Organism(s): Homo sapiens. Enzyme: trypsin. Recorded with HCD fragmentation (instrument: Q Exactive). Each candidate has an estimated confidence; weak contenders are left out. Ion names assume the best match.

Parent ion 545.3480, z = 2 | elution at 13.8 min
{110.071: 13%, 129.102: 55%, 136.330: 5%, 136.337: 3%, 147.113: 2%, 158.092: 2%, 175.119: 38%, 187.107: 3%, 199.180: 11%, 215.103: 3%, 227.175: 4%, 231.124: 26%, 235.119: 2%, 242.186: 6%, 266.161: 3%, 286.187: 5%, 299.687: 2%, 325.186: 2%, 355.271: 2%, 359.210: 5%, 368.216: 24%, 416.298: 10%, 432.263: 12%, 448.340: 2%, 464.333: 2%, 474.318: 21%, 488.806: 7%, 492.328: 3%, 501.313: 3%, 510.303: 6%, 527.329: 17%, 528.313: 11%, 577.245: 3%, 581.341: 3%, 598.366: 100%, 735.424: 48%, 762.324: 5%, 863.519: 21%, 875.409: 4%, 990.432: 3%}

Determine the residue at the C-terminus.
Arginine (R)

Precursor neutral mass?
The calculation (m/z − 1.00728) × 2 returns 1088.681 Da.

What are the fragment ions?
110.071 immonium H | 158.092 y1-NH3+ | 175.119 y1+ | 199.180 a2+ | 227.175 b2+ | 235.119 internal-HP | 242.186 internal-LK | 266.161 internal-KH | 286.187 b5-H2O++ | 299.687 y5++ | 325.186 internal-PNI | 355.271 b3+ | 368.216 y6++ | 432.263 y7++ | 464.333 a4+ | 474.318 b4-H2O+ | 488.806 y8++ | 492.328 b4+ | 501.313 y4+ | 581.341 y5-NH3+ | 598.366 y5+ | 735.424 y6+ | 863.519 y7+

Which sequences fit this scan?
* LLKHPNIVR	almost certain